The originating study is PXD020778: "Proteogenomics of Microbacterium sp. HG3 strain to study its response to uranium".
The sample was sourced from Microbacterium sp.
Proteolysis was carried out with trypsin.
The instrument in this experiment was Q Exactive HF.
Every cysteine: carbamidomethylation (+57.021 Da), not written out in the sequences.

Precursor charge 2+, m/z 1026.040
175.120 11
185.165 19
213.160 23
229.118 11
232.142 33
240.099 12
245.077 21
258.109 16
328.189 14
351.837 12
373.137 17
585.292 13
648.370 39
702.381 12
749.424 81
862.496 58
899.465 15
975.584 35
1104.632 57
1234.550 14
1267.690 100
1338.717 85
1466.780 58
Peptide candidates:
1. VLDEQQAYELLTTTTIGR: 99%
Share of listed intensity explained: 93%; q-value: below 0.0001; Neutral mass: 2050.065 Da
Ion assignments:
* 1267.690 = y11
* 1338.717 = y12
* 749.424 = y7
* 1466.780 = y13
* 862.496 = y8
* 1104.632 = y10
* 648.370 = y6
* 975.584 = y9
* 232.142 = y2
* 213.160 = b2
* 245.077 = internal DE
* 185.165 = a2
* 373.137 = internal DEQ
* 258.109 = internal EQ
* 328.189 = b3
* 585.292 = b5
* 240.099 = internal EQ-18
* 175.120 = y1
* 229.118 = internal LD